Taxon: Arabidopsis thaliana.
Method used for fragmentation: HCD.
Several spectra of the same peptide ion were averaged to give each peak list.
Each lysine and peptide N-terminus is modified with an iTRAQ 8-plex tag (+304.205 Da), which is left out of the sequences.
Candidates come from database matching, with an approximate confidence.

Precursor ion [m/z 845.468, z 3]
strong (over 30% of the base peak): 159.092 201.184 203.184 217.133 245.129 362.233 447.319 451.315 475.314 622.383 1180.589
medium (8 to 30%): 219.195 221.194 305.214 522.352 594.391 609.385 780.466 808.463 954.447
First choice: GIFWQEDIIPFFQSAK, near certain
Theoretical neutral mass: 2533.3831 Da; Species: Arabidopsis thaliana; Order not fixed by the main ion series: Q5-D7, I8-Q13
Fragment assignments: {"y1": 451.315, "y2": 522.352, "y3": 609.385, "b1": 362.233, "b2": 475.314, "b3": 622.383, "b4": 808.463, "b7": 1180.589, "a2": 447.319, "a3": 594.391, "a4": 780.466, "int(PF-CO)": 217.133, "int(PF)": 245.129, "W immonium": 159.092, "tag ion": 305.214}